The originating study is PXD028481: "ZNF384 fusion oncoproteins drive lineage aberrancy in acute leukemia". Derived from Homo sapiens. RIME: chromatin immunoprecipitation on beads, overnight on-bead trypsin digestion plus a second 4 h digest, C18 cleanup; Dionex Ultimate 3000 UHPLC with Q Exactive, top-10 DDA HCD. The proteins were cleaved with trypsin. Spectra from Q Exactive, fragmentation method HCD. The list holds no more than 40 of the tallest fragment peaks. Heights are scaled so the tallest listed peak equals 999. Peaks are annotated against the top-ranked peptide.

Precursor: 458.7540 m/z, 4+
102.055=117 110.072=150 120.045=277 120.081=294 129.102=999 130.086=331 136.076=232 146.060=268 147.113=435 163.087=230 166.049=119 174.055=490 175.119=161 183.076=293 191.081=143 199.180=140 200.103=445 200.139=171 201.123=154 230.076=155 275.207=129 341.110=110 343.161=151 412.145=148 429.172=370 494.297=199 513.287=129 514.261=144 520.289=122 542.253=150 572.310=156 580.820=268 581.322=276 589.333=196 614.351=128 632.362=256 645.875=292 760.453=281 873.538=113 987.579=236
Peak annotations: y1 +K at 147.113, y2 +K at 275.207, y5 +DEL at 632.362, y6 +K at 760.453, y7 +I at 873.538, y8 +N at 987.579, y8(2+) at 494.297, y9(2+) +W[+3.9949] at 589.333, y10(2+) +I at 645.875, b2 +AQ at 200.103, b4 +ND at 429.172, b5 +L at 542.253, y1-H2O at 129.102, y1-NH3 at 130.086, y5-H2O at 614.351, y9-NH3(2+) at 580.820, b2-NH3 at 183.076, b4-NH3 at 412.145, a5 at 514.261, int. ND at 230.076, int. NDL at 343.161, imm. E at 102.055, y9-NH3(2+) M+1 at 581.322
Top candidate: AQNDLIW[+3.9949]NIKDELKK
Est. probability: 90%
Modified residues: oxidation to kynurenine on W7
Formula: C81H134N22O26
Monoisotopic mass: 1830.9840 Da
Precursor mass error: +1.6 ppm
Bonds covered: 10 of 14
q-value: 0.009
Protein: Poly [ADP-ribose] polymerase 1 (PARP1, P09874)
Observed mass: 1830.987 Da
Residues whose order the peaks leave open: A1-Q2, N3-D4, D11-L13